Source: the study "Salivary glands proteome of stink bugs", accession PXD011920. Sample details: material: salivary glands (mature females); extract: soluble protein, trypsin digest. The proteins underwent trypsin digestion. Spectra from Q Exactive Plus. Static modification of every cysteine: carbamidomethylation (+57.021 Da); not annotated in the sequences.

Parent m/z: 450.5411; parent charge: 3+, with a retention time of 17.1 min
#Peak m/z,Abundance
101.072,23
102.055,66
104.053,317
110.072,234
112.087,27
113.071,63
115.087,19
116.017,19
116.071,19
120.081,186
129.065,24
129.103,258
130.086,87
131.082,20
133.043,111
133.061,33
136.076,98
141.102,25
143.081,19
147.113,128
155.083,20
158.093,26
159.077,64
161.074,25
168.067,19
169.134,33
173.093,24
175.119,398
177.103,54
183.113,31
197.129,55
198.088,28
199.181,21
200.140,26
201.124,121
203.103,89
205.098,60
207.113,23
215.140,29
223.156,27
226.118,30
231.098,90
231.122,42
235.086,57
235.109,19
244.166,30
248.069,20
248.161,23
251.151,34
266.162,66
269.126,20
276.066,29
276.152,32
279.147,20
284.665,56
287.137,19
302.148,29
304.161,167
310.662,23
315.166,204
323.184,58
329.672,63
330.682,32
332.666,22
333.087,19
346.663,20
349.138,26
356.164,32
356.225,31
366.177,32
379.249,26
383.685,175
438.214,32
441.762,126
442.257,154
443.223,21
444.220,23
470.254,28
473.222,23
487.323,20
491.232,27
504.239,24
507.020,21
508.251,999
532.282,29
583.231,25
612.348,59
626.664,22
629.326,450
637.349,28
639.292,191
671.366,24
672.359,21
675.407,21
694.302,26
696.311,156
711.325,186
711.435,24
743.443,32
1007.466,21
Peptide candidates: {"KHIDCGMGFER": 0.99}
Modified residues: only the fixed ones | Molecular formula: C56H88N18O17S2 | Precursor error: -0.1 ppm | Matched intensity: 48% | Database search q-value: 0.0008 | Precursor neutral mass: 1348.601 Da | Order not shown by the fragments: K1-H2, D4-C5
Marked peaks: 175.12 = y1 | 304.16 = y2 | 226.12 = y3^2 | 508.25 = y4 | 639.29 = y5 | 696.31 = y6 | 266.16 = b2 | 379.25 = b3 | 711.33 = b6 | 356.16 = b6^2 | 158.09 = y1-NH3 | 287.14 = y2-NH3 | 694.30 = b6-NH3 | 177.10 = GF-CO internal | 205.10 = GF internal | 223.16 = HI-CO internal | 248.07 = DC-CO internal | 251.15 = HI internal | 276.07 = DC internal | 333.09 = DCG internal | 366.18 = HID internal | 102.06 = imm E | 104.05 = imm M | 110.07 = imm H | 112.09 = imm R-NH3 | 120.08 = imm F | 133.04 = imm C(cam)